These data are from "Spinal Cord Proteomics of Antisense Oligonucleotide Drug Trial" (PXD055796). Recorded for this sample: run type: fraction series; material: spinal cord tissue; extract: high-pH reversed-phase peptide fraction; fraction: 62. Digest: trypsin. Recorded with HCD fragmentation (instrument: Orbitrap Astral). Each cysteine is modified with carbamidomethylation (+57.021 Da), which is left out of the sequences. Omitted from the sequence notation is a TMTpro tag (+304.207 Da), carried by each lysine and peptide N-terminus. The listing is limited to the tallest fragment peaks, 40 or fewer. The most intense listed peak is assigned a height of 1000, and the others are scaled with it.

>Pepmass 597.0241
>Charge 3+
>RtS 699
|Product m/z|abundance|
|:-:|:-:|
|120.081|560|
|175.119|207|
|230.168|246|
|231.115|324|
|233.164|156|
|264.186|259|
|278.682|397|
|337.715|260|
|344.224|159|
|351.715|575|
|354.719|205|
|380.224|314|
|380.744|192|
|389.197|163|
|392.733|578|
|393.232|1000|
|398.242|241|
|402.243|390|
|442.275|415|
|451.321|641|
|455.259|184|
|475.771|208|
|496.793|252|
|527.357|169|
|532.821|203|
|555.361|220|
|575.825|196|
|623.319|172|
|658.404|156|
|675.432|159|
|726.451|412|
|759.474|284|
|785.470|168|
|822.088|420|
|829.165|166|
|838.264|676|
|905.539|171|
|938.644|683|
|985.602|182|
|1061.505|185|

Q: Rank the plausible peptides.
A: HLFTFIQFK [99%]

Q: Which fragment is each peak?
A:
120.081,imm(F)
351.715,b3++
393.232,b4-H2O++
402.243,b4++
442.275,b1
451.321,y1
475.771,b5++
555.361,b2
726.451,y3
785.470,b4-H2O